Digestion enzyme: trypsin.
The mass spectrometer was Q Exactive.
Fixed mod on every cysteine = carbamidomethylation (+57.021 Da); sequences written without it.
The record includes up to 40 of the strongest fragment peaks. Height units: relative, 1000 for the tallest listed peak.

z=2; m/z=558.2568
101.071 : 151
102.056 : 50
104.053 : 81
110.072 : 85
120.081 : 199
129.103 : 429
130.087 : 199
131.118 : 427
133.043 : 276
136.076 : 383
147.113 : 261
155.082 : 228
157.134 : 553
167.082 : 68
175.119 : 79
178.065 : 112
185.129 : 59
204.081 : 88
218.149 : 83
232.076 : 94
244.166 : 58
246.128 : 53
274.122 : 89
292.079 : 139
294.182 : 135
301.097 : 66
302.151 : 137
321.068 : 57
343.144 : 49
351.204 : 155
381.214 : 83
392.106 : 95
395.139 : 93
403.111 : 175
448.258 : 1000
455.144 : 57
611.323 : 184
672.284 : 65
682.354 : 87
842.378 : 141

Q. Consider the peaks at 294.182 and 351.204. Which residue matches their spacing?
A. That is a gap of 57.022, so it matches glycine (G) (residue mass 57.021).

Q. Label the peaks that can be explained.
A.
y1 +K: 147.113
y2 +F: 294.182
y3 +G: 351.204
y4 +P: 448.258
y5 +Y: 611.323
y6 +A: 682.354
y7 +C: 842.378
b2 +LC: 274.122
y1-H2O: 129.103
y1-NH3: 130.087
a2: 246.128
int. PG: 155.082
int. CA-CO: 204.081
int. CA: 232.076
int. PGF: 302.151
int. CC: 321.068
int. CCA: 392.106
int. CAY: 395.139
F immonium: 120.081
C(cam) immonium: 133.043
Y immonium: 136.076

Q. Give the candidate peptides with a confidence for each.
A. {"LCCAYPGFK": "very high"}

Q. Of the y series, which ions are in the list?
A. y1, y2, y3, y4, y5, y6 and y7.

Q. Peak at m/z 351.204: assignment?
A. At m/z 351.204 the ion is y3, which denotes the last 3 residues (GFK), charge 1+.

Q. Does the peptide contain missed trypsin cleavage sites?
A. None present.